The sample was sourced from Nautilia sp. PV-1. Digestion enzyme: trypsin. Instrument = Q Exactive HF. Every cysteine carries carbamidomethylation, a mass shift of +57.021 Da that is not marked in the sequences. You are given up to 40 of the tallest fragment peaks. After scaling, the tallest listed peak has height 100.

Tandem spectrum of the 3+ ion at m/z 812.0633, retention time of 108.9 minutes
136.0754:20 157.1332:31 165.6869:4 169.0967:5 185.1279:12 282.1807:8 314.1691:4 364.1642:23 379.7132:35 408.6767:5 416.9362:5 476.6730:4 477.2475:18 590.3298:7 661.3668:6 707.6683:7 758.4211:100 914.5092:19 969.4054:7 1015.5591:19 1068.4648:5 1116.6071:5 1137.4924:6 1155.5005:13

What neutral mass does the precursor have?
2433.168 Da = 3 × (m/z − 1.00728).

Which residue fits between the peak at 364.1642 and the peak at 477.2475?
The residue matching the gap of 113.0833 is leucine or isoleucine (L/I), residue mass 113.0841.

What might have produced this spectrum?
AIEETGAHCVSYTTGVPAIIGCK
Reliability: 99%

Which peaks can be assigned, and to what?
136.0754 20 imm. Y
157.1332 31 a2
165.6869 4 ?
169.0967 5 int PA
185.1279 12 b2
282.1807 8 int PAI
314.1691 4 b3
364.1642 23 y3
379.7132 35 y7++
408.6767 5 ?
416.9362 5 ?
476.6730 4 ?
477.2475 18 y4
590.3298 7 y5
661.3668 6 y6
707.6683 7 y20+++
758.4211 100 y7
914.5092 19 y9
969.4054 7 b9
1015.5591 19 y10
1068.4648 5 b10
1116.6071 5 y11
1137.4924 6 b11-H2O
1155.5005 13 b11